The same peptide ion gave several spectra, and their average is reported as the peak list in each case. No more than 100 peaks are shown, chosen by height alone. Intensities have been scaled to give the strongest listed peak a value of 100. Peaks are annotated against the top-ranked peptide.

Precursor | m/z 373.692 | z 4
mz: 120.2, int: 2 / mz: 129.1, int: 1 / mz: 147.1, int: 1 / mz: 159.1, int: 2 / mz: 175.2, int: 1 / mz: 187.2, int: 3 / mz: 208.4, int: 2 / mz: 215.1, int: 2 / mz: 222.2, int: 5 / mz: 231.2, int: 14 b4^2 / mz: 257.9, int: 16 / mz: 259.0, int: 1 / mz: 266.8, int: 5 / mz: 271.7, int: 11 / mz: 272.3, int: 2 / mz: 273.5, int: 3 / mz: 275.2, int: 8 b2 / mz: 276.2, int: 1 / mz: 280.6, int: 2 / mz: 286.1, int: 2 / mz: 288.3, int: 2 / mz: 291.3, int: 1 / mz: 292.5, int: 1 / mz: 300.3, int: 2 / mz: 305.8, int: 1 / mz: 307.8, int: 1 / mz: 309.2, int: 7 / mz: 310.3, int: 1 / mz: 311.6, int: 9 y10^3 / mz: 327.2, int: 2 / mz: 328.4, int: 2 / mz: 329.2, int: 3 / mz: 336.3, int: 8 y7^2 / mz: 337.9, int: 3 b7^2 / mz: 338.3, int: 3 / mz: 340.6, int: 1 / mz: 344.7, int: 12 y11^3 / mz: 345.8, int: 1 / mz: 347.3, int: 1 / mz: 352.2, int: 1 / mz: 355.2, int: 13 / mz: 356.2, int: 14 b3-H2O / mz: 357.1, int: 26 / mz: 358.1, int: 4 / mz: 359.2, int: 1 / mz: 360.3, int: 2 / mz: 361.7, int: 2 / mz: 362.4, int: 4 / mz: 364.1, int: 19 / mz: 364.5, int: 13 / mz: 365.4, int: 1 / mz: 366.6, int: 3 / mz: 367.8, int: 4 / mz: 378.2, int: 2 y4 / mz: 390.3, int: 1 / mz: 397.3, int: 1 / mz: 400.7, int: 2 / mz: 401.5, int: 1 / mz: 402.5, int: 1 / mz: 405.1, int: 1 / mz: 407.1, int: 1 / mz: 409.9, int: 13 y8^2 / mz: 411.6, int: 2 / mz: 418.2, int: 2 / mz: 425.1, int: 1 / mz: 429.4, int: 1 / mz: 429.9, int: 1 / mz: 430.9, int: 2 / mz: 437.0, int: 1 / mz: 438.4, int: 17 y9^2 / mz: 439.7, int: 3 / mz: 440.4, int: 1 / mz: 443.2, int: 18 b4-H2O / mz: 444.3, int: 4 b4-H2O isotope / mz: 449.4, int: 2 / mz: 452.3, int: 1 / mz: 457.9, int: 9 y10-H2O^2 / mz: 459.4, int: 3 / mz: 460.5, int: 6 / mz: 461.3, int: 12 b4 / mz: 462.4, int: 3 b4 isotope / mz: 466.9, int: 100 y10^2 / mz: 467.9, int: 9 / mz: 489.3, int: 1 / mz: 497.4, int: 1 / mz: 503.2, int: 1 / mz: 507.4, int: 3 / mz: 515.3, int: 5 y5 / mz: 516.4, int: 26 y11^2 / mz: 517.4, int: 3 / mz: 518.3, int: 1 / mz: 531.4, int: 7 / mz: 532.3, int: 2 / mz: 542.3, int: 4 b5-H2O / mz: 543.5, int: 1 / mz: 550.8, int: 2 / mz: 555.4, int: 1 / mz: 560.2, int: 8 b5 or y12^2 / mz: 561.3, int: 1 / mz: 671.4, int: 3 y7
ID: HHVSVGGFGVHSSGK
Conf.: 99%
Monoisotopic mass: 1490.7379 Da
From protein: Protein arg11, mitochondrial (arg11, P31318)
Residues: 833-847

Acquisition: Source species: Schizosaccharomyces pombe. Fragmentation was done with CID. Expect fragment mass errors of up to 0.5 m/z.